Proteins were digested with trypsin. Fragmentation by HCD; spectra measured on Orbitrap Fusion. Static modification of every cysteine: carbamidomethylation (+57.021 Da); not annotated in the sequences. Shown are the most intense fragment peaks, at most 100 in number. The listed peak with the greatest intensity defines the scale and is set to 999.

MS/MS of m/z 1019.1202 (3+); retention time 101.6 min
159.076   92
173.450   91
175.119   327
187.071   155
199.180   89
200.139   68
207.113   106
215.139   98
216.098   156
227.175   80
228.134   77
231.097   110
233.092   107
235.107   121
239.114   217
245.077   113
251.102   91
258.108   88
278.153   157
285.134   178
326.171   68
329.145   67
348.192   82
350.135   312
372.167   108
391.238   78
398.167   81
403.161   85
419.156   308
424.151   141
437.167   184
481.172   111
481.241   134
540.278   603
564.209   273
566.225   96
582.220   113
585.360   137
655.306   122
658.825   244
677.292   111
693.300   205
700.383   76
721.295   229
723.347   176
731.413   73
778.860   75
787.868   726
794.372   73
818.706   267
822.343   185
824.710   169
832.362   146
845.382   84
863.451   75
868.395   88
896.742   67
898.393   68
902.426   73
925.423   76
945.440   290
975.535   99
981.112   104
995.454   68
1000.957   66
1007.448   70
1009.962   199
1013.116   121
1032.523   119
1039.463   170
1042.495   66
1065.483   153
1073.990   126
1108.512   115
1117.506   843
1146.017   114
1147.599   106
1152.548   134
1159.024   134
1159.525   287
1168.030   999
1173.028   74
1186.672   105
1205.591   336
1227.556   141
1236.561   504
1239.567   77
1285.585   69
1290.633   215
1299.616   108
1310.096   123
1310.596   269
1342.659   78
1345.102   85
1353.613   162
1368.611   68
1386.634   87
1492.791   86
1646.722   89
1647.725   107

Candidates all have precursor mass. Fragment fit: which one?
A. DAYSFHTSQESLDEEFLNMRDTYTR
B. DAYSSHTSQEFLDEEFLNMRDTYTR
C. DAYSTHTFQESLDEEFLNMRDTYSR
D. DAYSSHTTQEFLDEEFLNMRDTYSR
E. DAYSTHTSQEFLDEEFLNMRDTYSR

DAYSFHTSQESLDEEFLNMRDTYTR (A). Matched b and y ions stand at 20 for A, 12 for B, 7 for C, 7 for D and 7 for E.

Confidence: 99%
Peak identities: 1168.030 = y19 2+, 1117.506 = y18 2+, 787.868 = y12 2+, 540.278 = y4, 1236.561 = y20 2+, 175.119 = y1, 350.135 = b3, 419.156 = b4-H2O, 945.440 = y15 2+, 1159.525 = y19-NH3 2+, 1310.596 = y21 2+ M+1, 658.825 = y10 2+, 721.295 = b6, 239.114 = internal HT, 693.300 = a6, 1009.962 = y16 2+, 822.343 = b7, 437.167 = b4, 285.134 = internal FH, 723.347 = y11 2+, 1039.463 = y8-NH3, 1353.613 = y22 2+, 216.098 = internal SQ, 187.071 = b2, 1065.483 = y17-NH3 2+, 1227.556 = y20-H2O 2+, 1152.548 = y9-NH3, 1159.024 = y19-H2O 2+, 1073.990 = y17 2+, 1310.096 = y21 2+, 655.306 = y5, 1013.116 = p-H2O 3+, 235.107 = internal AY, 245.077 = internal DE, 1299.616 = y10-NH3, 372.167 = internal SFH, 233.092 = internal YS-H2O, 207.113 = internal AY-CO, 566.225 = b5-H2O, 159.076 = a2, 251.102 = internal YS, 258.108 = internal QE, 1345.102 = y22-NH3 2+, 845.382 = y13 2+, 228.134 = internal LN, 925.423 = y7-NH3, 778.860 = y12-H2O 2+, 794.372 = y6-NH3, 200.139 = internal LN-CO, 1000.957 = y16-H2O 2+